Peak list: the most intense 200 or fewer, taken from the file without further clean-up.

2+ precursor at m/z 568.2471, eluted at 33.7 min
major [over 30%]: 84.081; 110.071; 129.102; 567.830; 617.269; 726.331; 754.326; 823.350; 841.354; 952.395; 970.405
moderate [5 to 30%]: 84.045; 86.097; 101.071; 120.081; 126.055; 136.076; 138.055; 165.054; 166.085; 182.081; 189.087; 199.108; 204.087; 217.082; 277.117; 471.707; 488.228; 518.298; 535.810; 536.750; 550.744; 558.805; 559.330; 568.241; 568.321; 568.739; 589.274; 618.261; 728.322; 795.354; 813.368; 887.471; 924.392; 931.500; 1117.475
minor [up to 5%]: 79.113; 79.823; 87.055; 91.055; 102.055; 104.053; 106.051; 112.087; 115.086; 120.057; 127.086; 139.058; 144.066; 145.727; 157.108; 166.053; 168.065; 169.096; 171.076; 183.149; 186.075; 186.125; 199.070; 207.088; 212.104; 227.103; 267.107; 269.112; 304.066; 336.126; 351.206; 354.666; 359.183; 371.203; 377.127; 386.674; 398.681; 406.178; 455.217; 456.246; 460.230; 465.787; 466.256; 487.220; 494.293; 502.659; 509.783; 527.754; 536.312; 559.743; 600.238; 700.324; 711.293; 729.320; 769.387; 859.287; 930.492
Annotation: 166.085 is y1 +F; 359.183 is b3 +RMA; 488.228 is b4 +E; 617.269 is b5 +E; 754.326 is b6 +H; 841.354 is b7 +S; 970.405 is b8 +E; 277.117 is y2-18; 600.238 is b5-17; 823.350 is b7-18; 952.395 is b8-18; 460.230 is a4; 589.274 is a5; 726.331 is a6; 813.368 is a7; 568.241 is prec^2; 189.087 is internal-SE-28; 199.070 is internal-SE-18; 217.082 is internal-SE; 267.107 is internal-EH; 84.045 is immonium E-18; 102.055 is immonium E; 104.053 is immonium M; 110.071 is immonium H; 112.087 is immonium R-17; 120.081 is immonium F
Candidates, best first:
- RMAEEHSEF - 99%
Formula: C47H70N14O17S
Calculated mass: 1134.4764 Da
Taxon: Homo sapiens
Measured neutral mass: 1134.480 Da
Stretches of unproven order: R1-A3

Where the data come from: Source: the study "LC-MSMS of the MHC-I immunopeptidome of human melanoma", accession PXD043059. The sample derives from Homo sapiens. Recorded for this sample: extract: MHC class I immunoprecipitated peptides. Protease: none. MS instrument: orbitrap.